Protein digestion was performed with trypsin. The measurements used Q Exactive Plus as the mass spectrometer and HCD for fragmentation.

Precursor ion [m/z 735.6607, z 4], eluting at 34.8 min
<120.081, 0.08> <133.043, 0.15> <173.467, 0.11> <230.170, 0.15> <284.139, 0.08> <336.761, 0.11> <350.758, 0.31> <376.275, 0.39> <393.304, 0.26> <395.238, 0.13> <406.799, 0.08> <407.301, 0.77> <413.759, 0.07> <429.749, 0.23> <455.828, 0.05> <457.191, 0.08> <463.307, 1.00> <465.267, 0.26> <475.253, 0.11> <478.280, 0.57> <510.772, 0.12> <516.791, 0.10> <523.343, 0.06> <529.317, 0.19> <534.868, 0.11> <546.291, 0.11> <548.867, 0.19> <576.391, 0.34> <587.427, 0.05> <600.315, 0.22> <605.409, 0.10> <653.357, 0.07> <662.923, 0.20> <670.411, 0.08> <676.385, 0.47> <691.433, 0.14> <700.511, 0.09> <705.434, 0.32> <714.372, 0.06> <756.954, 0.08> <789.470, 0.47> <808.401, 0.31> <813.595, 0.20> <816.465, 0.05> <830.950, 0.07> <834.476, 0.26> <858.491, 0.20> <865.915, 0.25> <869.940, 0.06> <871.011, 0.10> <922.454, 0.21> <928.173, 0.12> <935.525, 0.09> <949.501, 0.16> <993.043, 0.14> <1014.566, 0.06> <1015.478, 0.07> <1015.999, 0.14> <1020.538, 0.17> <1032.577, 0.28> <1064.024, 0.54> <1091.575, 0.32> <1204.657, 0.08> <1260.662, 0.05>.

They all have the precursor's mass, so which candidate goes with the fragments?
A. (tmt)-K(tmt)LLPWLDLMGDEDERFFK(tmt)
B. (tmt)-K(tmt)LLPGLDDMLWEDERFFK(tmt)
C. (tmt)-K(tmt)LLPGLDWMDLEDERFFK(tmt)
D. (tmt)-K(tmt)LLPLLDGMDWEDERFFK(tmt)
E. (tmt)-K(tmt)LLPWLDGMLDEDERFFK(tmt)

The answer is E, (tmt)-K(tmt)LLPWLDGMLDEDERFFK(tmt). A count of matched b and y ions gives 22 for A, 16 for B, 19 for C, 16 for D and 25 for E.

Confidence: very strong
Annotation: 376.28 [y1], 523.34 [y2], 670.41 [y3], 413.76 [y4++], 478.28 [y5++], 600.32 [y7++], 714.37 [y9++], 808.40 [y11++], 865.92 [y12++], 922.45 [y13++], 1064.02 [y15++], 587.43 [b1], 700.51 [b2], 350.76 [b2++], 813.60 [b3], 407.30 [b3++], 455.83 [b4++], 548.87 [b5++], 605.41 [b6++], 662.92 [b7++], 691.43 [b8++], 756.95 [b9++], 871.01 [b11++], 935.53 [b12++], 993.04 [b13++], 284.14 [internal PW], 120.08 [imm. F], 230.17 [whole tag]